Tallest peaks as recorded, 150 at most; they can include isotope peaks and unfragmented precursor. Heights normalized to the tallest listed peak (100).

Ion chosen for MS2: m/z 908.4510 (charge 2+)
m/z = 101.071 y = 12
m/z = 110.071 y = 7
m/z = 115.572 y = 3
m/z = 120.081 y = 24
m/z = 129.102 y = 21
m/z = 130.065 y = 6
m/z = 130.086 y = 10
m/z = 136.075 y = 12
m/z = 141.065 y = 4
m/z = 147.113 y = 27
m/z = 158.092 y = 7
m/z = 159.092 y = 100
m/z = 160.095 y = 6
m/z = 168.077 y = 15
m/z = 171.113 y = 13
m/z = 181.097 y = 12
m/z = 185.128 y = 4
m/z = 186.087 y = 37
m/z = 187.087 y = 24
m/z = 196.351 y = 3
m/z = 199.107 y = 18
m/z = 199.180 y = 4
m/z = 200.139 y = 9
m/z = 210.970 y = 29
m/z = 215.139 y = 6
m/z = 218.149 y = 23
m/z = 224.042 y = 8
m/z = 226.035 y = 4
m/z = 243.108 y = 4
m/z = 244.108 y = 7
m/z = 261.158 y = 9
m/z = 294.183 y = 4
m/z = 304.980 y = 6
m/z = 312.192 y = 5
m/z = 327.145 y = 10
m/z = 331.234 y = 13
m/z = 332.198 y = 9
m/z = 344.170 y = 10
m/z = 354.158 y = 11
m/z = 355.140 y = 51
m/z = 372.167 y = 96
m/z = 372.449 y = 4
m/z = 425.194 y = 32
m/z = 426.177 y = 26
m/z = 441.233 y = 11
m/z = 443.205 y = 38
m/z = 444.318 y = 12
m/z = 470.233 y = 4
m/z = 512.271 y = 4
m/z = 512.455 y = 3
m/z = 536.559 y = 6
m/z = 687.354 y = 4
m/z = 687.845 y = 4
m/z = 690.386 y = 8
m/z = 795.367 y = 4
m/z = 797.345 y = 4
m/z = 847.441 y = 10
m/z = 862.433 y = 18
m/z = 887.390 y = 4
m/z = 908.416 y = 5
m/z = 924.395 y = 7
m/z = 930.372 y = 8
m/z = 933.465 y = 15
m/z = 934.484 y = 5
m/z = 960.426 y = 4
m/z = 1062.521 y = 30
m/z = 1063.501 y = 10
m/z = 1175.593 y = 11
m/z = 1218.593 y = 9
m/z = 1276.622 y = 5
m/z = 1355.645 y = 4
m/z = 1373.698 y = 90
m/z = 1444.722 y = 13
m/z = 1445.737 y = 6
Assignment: QGWAPTIEAGDMDLLAK (confidence 99%)
Chemical formula: C80H126N20O26S
Calculated monoisotopic mass: 1814.8873 Da
Precursor error: +0.1 ppm
Neutral mass: 1814.887 Da
Fragment matches:
m/z 147.11: y1
m/z 218.15: y2
m/z 331.23: y3
m/z 444.32: y4
m/z 690.39: y6
m/z 862.43: y8
m/z 933.47: y9
m/z 1062.52: y10
m/z 1175.59: y11
m/z 1373.70: y13
m/z 687.35: y13++
m/z 1444.72: y14
m/z 186.09: b2
m/z 372.17: b3
m/z 443.21: b4
m/z 129.10: y1-H2O
m/z 130.09: y1-NH3
m/z 200.14: y2-H2O
m/z 168.08: b2-H2O
m/z 354.16: b3-H2O
m/z 355.14: b3-NH3
m/z 425.19: b4-H2O
m/z 426.18: b4-NH3
m/z 101.07: a1
m/z 158.09: a2
m/z 344.17: a3
m/z 171.11: int. PT-CO
m/z 181.10: int. PT-H2O
m/z 185.13: int. LA
m/z 199.11: int. PT
m/z 215.14: int. TI
m/z 244.11: int. GW
m/z 294.18: int. PTI-H2O
m/z 312.19: int. PTI
m/z 441.23: int. PTIE
m/z 512.27: int. PTIEA
m/z 159.09: imm. W
m/z 160.10: imm. W M+1
m/z 1445.74: y14 M+1

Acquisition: The sample derives from Bacillus subtilis subsp. subtilis str. 168. Proteolysis: trypsin. Spectra were acquired on Q Exactive.